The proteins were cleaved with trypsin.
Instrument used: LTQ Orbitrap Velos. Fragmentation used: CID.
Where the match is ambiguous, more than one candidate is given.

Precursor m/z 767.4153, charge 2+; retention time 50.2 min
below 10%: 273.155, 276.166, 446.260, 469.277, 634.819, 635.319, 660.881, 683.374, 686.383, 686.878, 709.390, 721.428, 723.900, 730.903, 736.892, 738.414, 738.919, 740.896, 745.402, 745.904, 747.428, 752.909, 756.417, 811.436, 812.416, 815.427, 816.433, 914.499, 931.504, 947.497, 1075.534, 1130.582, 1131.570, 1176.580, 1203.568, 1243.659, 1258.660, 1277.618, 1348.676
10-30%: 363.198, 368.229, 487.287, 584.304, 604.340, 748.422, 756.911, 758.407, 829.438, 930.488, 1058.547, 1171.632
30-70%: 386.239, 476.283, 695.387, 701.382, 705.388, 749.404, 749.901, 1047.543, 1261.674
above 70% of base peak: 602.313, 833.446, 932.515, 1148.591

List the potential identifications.
- SGKLTDVQTQLSTR (almost certain)

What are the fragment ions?
273.155: b3
276.166: y2
363.198: y3
368.229: b4-H2O
386.239: b4
469.277: b5-H2O
476.283: y4
487.287: b5
584.304: b6-H2O
602.313: b6
604.340: y5
683.374: b7-H2O
686.383: y12-H2O(2+)
686.878: y12-NH3(2+)
695.387: y12(2+)
701.382: b7
705.388: y6
723.900: y13(2+)
758.407: precursor-H2O(2+)
811.436: b8-H2O
812.416: b8-NH3
829.438: b8
833.446: y7
914.499: y8-H2O
930.488: b9
932.515: y8
1047.543: y9
1058.547: b10
1130.582: y10-H2O
1131.570: y10-NH3
1148.591: y10
1171.632: b11
1243.659: y11-H2O
1258.660: b12
1261.674: y11

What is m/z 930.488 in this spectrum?
m/z 930.488 = b9; the first 9 residues (SGKLTDVQT), charge 1+.

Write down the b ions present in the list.
b3, b4, b5, b6, b7, b8, b9, b10, b11 and b12.

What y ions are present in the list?
y2, y3, y4, y5, y6, y7, y8, y9, y10, y11, y12 and y13.